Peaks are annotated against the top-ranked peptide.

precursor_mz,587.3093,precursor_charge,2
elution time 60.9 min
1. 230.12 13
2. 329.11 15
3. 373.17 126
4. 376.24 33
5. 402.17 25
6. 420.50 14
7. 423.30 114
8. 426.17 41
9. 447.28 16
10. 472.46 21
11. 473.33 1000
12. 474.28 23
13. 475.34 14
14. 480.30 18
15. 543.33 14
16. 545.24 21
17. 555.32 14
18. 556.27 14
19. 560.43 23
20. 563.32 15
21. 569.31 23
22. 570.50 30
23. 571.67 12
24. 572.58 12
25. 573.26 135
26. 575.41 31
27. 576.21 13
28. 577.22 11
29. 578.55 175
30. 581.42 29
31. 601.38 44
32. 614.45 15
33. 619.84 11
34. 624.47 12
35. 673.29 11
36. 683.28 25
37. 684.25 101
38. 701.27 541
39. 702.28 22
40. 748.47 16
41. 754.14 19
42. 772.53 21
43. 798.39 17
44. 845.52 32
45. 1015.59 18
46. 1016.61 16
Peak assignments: {"376.24": "y(1) +K(+229.16)", "473.33": "y(2) +P", "601.38": "y(3) +Q", "845.52": "y(5) +PF", "423.30": "y(5) 2+", "426.17": "b(4)", "573.26": "b(5) +F", "701.27": "b(6) +Q", "798.39": "b(7) +P", "683.28": "b(6)-H2O", "684.25": "b(6)-NH3", "545.24": "a(5)", "578.55": "prec-H2O 2+", "474.28": "y(2) iso1", "702.28": "b(6) iso1"}
ID: (+42.01)-GDNPFQPK(+229.16), 0.99
Formula: C50[13C]4H81N12[15N]O16
Error: +1.0 ppm
Intensity explained: 78%
Backbone bonds with an ion: 5 of 7
From protein: Zinc finger protein 280D (ZNF280D, Q6N043)
Order not shown by the fragments: G1-N3

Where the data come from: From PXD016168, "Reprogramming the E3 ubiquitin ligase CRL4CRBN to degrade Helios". The sample originates from Homo sapiens. Conditions of this sample: run type: fraction series; strain: Jurkat; material: cells; health: T-cell acute lymphoblastic leukemia cell line; time: 4 hours; tmt channels: vehicle (DMSO) x3, ALV1 1 µM, ALV2 1 µM; fraction: 3. Enzyme used for proteolysis: trypsin. For these measurements the instrument was Orbitrap Fusion Lumos and fragmentation was done by CID. Fragment tolerance: 0.5 m/z.